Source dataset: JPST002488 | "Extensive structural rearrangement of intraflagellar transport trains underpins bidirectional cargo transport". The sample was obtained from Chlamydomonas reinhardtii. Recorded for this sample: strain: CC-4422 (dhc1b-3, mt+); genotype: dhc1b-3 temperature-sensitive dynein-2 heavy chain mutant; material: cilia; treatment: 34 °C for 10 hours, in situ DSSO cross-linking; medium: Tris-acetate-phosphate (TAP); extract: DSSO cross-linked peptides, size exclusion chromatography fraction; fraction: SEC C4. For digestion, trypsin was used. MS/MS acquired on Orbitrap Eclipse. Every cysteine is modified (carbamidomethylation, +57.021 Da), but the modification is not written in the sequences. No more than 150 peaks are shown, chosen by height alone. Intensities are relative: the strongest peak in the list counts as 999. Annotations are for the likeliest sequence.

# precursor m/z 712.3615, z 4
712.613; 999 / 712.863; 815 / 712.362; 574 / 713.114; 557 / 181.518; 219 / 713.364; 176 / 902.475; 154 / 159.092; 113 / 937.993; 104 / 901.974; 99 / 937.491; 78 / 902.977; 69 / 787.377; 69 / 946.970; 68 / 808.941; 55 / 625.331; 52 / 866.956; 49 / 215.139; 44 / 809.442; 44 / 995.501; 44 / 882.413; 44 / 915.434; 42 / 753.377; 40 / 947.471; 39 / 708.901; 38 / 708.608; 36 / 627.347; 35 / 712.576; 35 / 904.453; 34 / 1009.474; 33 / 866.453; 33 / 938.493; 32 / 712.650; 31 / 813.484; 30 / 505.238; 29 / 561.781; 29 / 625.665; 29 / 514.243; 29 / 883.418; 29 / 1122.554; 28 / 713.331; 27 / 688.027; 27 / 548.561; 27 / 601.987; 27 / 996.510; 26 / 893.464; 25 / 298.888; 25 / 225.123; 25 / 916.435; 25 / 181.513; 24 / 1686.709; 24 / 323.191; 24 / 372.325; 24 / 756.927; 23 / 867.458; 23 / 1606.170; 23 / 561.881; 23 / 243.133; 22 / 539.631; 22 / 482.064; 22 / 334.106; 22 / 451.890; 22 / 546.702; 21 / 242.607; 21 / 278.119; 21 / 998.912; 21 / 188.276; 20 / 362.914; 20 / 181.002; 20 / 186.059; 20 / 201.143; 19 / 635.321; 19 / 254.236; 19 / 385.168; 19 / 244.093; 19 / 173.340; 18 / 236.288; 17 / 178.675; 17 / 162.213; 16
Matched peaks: y(11)(2+) 708.901; y(13)(2+) 808.941; y(13)(3+) 539.631; y(14)(2+) 866.453; y(15)(2+) 901.974; y(16)(2+) 937.491; y(16)(3+) 625.331; b(5) 627.347; b(6) 787.377; y(15)-17(2+) 893.464; prec(4+) 712.362; imm W 159.092; y(16)(3+)+i 625.665; prec(4+)+i 712.613; prec(4+)+2i 712.863; prec(4+)+3i 713.114; y(13)(2+)+i 809.442; y(14)(2+)+i 866.956; y(14)(2+)+2i 867.458; y(15)(2+)+i 902.475; y(15)(2+)+2i 902.977; y(16)(2+)+i 937.993; y(16)(2+)+2i 938.493
Assignment: RLIEDCWAADAEKRPTFEEIIQR [0.90]
PTMs: only the fixed ones; Molecular formula: C124H196N36O39S; Monoisotopic mass: 2845.4181 Da; Precursor error: -0.4 ppm; Taxon: Chlamydomonas reinhardtii; Neutral mass: 2845.417 Da; Order not fixed by the main ion series: R1-D5, A11-E12, K13-R23